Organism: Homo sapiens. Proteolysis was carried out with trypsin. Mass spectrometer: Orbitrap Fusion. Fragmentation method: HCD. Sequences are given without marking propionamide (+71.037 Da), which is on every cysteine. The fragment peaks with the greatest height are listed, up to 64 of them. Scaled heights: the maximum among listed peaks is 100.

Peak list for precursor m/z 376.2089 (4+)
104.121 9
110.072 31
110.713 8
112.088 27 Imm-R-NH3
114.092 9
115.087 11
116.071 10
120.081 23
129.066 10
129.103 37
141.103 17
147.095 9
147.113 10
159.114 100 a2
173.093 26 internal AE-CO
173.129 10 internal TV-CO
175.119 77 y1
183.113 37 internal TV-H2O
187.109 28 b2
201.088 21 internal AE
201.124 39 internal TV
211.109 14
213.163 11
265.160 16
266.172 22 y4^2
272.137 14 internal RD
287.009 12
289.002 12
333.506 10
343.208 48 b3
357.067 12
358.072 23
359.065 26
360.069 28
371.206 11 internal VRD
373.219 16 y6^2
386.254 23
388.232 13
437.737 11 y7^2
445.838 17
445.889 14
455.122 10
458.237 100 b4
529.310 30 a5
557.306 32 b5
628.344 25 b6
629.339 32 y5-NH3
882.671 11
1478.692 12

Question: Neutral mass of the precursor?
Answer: M = (m/z − 1.00728) × 4 = 1500.806 Da.

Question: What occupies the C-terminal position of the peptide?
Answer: R (arginine).

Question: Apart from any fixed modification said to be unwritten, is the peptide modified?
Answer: No.

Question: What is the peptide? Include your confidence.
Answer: SVRDVAEVDTVRR
Estimated confidence: 99%

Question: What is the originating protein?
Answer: Plectin (PLEC, Q15149), residues 3143 to 3155.